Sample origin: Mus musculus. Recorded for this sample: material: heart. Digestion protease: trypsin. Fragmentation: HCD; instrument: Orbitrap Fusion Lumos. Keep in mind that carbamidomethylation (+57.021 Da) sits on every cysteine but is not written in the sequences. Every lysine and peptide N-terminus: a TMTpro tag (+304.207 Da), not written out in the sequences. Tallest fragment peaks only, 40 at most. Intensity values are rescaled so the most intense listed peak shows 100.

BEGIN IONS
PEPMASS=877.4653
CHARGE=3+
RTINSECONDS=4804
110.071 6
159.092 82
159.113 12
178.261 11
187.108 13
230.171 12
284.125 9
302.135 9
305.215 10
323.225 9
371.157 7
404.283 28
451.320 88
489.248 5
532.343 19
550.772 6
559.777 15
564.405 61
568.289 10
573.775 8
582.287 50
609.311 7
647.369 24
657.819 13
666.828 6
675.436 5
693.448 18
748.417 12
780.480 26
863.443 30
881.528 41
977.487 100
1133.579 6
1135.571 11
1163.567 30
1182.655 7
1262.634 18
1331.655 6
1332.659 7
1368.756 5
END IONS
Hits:
* VQDTDNWVSVDSVTSEIK - 99%
Mods: only the fixed ones; Elemental formula: C102[13C]14H186N24[15N]4O40; Theoretical neutral mass: 2629.3732 Da; Precursor mass error: +0.3 ppm; Share of listed intensity explained: 80%; Backbone bonds with an ion: 14 of 17; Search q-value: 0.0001; From protein: Desmoglein-2 (Dsg2, O55111); Location: 436-453; Species: Mus musculus
Fragment matches: {"imm W": 159.092, "internal VS-CO": 159.113, "internal VS": 187.108, "internal SVD-H2O": 284.125, "internal SVD": 302.135, "cleaved tag": 305.215, "b1": 404.283, "y1": 451.320, "b2": 532.343, "y2": 564.405, "b3": 647.369, "y3-H2O": 675.436, "y3": 693.448, "b4": 748.417, "y4": 780.480, "b5": 863.443, "y5": 881.528, "b6": 977.487, "a7": 1135.571, "b7": 1163.567, "y8": 1182.655, "b8": 1262.634, "b9-H2O": 1331.655, "b9-H2O iso1": 1332.659, "y10": 1368.756}